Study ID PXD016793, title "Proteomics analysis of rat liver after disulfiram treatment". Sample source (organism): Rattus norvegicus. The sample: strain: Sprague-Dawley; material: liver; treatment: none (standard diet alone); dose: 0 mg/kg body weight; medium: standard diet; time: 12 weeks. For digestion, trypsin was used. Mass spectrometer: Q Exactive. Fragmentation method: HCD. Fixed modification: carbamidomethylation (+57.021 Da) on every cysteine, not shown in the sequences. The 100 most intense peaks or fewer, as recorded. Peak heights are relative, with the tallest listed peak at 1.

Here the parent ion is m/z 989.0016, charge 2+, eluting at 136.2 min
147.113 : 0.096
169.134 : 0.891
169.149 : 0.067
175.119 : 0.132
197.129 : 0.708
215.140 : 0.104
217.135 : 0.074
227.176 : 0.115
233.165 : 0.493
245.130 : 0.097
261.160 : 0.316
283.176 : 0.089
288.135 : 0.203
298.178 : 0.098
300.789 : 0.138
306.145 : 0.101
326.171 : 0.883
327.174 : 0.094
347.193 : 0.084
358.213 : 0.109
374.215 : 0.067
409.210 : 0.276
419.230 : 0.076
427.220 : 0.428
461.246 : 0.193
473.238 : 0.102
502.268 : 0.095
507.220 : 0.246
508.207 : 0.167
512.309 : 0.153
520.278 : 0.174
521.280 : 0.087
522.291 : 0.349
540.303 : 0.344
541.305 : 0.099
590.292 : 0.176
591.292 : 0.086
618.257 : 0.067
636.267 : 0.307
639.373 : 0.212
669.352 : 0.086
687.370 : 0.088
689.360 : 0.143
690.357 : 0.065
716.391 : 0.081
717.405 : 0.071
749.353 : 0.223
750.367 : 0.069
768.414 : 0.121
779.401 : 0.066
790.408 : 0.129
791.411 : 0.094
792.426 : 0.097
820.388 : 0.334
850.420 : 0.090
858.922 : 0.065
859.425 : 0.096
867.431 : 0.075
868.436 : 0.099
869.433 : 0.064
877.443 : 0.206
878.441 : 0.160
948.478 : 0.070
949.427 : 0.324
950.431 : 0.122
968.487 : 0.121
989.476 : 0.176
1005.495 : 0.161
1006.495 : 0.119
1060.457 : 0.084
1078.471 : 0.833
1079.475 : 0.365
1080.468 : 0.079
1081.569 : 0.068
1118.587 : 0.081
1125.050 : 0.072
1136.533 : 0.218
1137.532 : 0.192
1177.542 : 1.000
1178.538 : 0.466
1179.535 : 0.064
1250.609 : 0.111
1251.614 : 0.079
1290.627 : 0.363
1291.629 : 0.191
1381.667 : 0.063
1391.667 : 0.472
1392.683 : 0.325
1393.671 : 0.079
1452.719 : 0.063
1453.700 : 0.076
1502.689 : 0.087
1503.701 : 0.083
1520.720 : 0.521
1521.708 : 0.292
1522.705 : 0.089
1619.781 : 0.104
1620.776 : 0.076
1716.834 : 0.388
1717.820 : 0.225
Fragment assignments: 147.113 y1 +K, 347.193 y3 +AE, 507.220 y4 +C, 636.267 y5 +Q[Deamidated], 749.353 y6 +I, 820.388 y7 +A, 949.427 y8 +E, 1078.471 y9 +E, 1177.542 y10 +V, 1290.627 y11 +L, 1391.667 y12 +T, 1520.720 y13 +E, 1619.781 y14 +V, 1716.834 y15 +P, 858.922 y15^2, 261.160 b2 +IF, 358.213 b3 +P, 687.370 b6 +VET, 618.257 y5-H2O, 1060.457 y9-H2O, 1502.689 y13-H2O, 850.420 y15-NH3^2, 669.352 b6-H2O, 233.165 a2, 169.134 int. PV-CO, 197.129 int. PV, 215.140 int. TL, 217.135 int. FP-CO, 245.130 int. FP, 326.171 int. PVE, 427.220 int. PVET, 473.238 int. FPVE, 540.303 int. PVETL, 639.373 int. PVETLV, 327.174 int. PVE isotope, 541.305 int. PVETL isotope, 859.425 y15^2 isotope, 950.431 y8 isotope, 1079.475 y9 isotope, 1178.538 y10 isotope, 1179.535 y10 2nd isotope, 1291.629 y11 isotope, 1503.701 y13-H2O isotope, 1620.776 y14 isotope
Leading candidate: IFPVETLVEEAIQ[Deamidated]CAEK (secure, 99%)
Modified residues: deamidation on Q13
Calculated monoisotopic mass: 1975.9812 Da
Matched intensity: 63%
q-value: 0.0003
Protein: Enoyl-CoA hydratase, mitochondrial (Echs1, P14604)
Taxon: Rattus norvegicus
Measured neutral mass: 1975.989 Da
Order taken from the database: I1-F2, A15-E16